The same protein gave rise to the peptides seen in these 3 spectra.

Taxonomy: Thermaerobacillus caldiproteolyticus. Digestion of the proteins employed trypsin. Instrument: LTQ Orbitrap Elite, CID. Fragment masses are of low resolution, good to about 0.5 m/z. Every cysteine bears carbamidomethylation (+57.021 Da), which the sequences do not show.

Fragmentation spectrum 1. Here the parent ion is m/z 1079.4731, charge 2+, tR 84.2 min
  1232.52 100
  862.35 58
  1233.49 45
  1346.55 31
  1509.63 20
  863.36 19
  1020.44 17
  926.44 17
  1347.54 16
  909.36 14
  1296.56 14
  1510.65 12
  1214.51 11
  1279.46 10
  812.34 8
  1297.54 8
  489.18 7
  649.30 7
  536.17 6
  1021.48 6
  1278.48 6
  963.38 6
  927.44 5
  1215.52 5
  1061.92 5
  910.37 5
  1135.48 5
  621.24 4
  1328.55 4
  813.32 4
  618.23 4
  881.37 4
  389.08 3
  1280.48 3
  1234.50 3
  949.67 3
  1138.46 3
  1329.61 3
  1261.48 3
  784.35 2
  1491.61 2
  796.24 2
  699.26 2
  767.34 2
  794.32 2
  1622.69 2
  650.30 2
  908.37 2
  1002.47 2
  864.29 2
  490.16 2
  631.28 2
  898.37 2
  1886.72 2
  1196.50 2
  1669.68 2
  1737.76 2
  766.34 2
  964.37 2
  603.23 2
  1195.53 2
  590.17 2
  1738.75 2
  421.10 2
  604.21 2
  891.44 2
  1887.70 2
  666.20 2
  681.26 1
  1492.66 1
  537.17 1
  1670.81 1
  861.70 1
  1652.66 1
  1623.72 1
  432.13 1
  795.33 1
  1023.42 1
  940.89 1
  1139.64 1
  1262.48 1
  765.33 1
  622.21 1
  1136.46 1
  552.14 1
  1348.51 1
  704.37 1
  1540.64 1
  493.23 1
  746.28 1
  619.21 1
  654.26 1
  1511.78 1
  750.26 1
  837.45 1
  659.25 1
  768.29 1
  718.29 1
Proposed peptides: {"FICDIYNPDGTPFEGCPR": "99%"}
Fragment ions: 1232.52 y11; 862.35 y7; 1233.49 y11 isotope; 1346.55 y12; 1509.63 y13; 863.36 y7 isotope; 1020.44 y9; 926.44 b7; 1347.54 y12 isotope; 909.36 b7-NH3; 1296.56 b11; 1510.65 y13 isotope; 1214.51 y11-H2O; 1279.46 b11-NH3; 812.34 b6; 1297.54 b11 isotope; 489.18 y4; 649.30 b5; 536.17 b4; 1021.48 y9 isotope; 1278.48 b11-H2O; 963.38 y8; 927.44 b7 isotope; 910.37 b7-NH3 isotope; 1135.48 y10; 621.24 a5; 1328.55 y12-H2O; 813.32 b6 isotope; 618.23 y5; 1280.48 b11-NH3 isotope; 1138.46 b9; 784.35 a6; 1491.61 y13-H2O; 794.32 b6-H2O; 1622.69 y14; 650.30 b5 isotope; 908.37 b7-H2O; 1002.47 y9-H2O; 490.16 y4 isotope; 964.37 y8 isotope; 1195.53 b10; 537.17 b4 isotope; 1623.72 y14 isotope; 795.33 b6-H2O isotope; 1139.64 b9 isotope; 765.33 y6; 1136.46 y10 isotope; 619.21 y5 isotope

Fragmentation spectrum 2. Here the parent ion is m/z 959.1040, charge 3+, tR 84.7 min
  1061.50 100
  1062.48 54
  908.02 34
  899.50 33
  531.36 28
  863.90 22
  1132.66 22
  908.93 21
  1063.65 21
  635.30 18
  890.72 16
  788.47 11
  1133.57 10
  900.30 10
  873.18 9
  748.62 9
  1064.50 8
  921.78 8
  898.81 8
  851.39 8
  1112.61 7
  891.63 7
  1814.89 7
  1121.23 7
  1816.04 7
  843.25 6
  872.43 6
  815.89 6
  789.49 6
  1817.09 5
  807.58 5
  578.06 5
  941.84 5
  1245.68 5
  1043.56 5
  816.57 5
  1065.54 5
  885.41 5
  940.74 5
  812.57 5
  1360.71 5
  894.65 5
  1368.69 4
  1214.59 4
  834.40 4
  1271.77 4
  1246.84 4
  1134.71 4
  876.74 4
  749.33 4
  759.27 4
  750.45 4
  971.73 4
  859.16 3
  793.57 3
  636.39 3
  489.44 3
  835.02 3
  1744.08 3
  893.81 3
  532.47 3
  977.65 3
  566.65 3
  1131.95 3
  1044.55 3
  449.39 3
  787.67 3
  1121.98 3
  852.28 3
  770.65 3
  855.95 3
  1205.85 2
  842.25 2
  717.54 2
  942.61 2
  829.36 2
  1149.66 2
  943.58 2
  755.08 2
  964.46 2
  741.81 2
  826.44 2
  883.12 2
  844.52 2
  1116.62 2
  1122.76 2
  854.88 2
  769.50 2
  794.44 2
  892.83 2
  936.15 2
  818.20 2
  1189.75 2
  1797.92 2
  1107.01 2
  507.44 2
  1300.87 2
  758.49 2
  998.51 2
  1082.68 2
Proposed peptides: {"GHPTLELNDNGGYFDLAPTDLGENCR": "98%"}
Fragment ions: 1061.50 y9; 1062.48 y9 isotope; 908.02 b17^2; 531.36 y9^2; 1132.66 y10; 635.30 y5 or b6; 1133.57 y10 isotope; 748.62 b7 or y6; 1814.89 b17; 1816.04 b17 isotope; 872.43 b16^2; 815.89 b15^2; 1245.68 y11; 1043.56 y9-H2O; 1360.71 y12; 1368.69 b13; 1246.84 y11 isotope; 977.65 b9; 449.39 y3; 1149.66 b22^2; 964.46 y8; 844.52 b8-H2O

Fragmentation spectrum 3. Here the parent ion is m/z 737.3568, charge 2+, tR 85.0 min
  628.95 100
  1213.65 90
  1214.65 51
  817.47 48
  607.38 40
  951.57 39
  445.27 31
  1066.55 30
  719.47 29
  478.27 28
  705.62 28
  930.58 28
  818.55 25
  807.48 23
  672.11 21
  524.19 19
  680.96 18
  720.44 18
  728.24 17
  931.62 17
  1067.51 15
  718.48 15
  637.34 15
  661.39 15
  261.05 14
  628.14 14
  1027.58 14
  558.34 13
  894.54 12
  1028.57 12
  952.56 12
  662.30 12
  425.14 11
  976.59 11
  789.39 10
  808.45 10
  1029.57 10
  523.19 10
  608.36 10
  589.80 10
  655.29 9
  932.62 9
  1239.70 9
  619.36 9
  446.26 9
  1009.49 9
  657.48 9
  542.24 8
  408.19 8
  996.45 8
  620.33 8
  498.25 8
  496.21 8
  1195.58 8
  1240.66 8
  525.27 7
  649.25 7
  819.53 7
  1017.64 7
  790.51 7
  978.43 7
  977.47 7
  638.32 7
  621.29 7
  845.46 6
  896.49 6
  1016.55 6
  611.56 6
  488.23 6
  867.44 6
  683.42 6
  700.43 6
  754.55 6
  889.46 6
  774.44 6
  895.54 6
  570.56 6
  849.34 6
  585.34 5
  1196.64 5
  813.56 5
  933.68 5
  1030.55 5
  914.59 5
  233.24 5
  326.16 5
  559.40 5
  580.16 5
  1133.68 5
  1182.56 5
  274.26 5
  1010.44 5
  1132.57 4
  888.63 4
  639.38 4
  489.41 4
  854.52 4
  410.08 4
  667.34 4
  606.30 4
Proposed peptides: {"IM[Oxidation]FDGSSIEGFVR": "99%"}
Fragment ions: 1213.65 y11; 1214.65 y11 isotope; 607.38 y5; 951.57 y9; 1066.55 y10; 478.27 y4; 807.48 y7; 680.96 y12^2; 720.44 y6; 728.24 precursor-H2O^2; 1067.51 y10 isotope; 261.05 b2; 894.54 y8; 952.56 y9 isotope; 808.45 y7 isotope; 523.19 b4; 608.36 y5 isotope; 408.19 b3; 996.45 b9; 1195.58 y11-H2O; 649.25 b6-H2O; 978.43 b9-H2O; 867.44 b8; 895.54 y8 isotope; 849.34 b8-H2O; 233.24 a2; 1182.56 b11-H2O; 274.26 y2; 667.34 b6

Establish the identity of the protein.
Glutamine synthetase (HNR31_003263, A0A7W0C079).

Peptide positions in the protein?
IMFDGSSIEGFVR (50-62), FICDIYNPDGTPFEGCPR (92-109), GHPTLELNDNGGYFDLAPTDLGENCR (144-169).

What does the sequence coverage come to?
Together they cover 57 out of 444 residues (13%).